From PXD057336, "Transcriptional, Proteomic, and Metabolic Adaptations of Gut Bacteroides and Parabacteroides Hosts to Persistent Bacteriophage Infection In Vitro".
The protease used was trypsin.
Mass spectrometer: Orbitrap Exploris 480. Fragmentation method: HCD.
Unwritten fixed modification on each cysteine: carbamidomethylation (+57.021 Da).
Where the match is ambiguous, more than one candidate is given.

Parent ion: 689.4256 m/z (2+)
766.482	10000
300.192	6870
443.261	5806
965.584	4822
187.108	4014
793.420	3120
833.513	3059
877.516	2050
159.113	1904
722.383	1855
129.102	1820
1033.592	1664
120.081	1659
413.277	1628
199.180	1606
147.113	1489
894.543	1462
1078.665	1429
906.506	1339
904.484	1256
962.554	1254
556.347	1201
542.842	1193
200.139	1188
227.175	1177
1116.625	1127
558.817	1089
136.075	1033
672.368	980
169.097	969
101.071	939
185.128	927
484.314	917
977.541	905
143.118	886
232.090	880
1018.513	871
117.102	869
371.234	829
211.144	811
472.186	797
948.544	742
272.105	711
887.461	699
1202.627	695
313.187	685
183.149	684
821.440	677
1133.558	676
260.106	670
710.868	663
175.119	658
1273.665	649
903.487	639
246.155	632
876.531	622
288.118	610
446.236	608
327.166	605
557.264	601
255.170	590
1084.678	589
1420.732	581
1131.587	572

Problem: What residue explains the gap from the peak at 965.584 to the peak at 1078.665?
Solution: The difference is 113.081, which corresponds to leucine or isoleucine (L/I), residue mass 113.084.

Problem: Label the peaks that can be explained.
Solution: imm. Q (101.071) | y1-H2O (129.102) | y1 (147.113) | a2 (159.113) | b2-H2O (169.097) | internal PI-CO (183.149) | internal IA (185.128) | b2 (187.108) | internal LI-CO (199.180) | y2-H2O (200.139) | internal PI (211.144) | internal LI (227.175) | b3 (300.192) | internal IAQ (313.187) | b4 (413.277) | y5 (443.261) | b5 (484.314) | y6 (556.347) | y8 (766.482) | y9-NH3 (877.516) | y9 (894.543) | y10-NH3 (948.544) | y10 (965.584) | y11 (1078.665)

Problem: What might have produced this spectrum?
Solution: SVLIAQPILPGAAK
Conf.: 99%
Probably co-isolated: VCTDAVFAAIDLEKEEGAK/3 at m/z 689.34, with b2 (260.106) | y9 (1018.513) | y10 (1131.587) | y11 (1202.627) | y12 (1273.665) | y13 (1420.732)